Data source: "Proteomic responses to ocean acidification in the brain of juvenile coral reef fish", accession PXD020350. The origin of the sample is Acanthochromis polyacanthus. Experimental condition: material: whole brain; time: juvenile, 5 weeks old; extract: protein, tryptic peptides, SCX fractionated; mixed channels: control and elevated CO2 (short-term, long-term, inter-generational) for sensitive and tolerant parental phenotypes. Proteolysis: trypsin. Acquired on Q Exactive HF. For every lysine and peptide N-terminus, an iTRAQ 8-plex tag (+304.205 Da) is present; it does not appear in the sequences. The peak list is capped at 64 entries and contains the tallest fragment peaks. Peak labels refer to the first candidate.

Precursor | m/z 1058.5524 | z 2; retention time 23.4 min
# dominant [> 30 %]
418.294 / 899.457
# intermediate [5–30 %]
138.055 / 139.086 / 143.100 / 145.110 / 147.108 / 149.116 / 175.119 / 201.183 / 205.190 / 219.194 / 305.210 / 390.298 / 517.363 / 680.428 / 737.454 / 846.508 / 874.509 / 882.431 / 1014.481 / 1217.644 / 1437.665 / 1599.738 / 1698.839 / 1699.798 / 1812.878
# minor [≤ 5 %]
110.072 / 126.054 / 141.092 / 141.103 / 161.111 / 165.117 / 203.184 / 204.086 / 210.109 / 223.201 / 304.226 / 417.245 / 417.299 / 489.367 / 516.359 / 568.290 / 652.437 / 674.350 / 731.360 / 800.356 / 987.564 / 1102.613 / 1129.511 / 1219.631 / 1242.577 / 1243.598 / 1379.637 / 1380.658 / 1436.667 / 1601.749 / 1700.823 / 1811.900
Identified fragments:
immonium H	110.072
y1	175.119
whole tag	305.210
a1	390.298
y3	417.245
b1	418.294
a2	489.367
b2	517.363
a3	652.437
y5	674.350
b3	680.428
y6	731.360
b4	737.454
a5	846.508
b5	874.509
y8-17	882.431
y8	899.457
y9	1014.481
b7	1102.613
y10	1129.511
b8	1217.644
y11	1242.577
y12	1379.637
y13	1436.667
y13 M+1	1437.665
y14	1599.738
Potential peptides:
- IVYGHLDDPAGQEIER - 99%
Modified residues: only the fixed ones
Share of listed intensity explained: 71%
Backbone bonds with an ion: 12 of 15
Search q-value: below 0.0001
Measured neutral mass: 2115.090 Da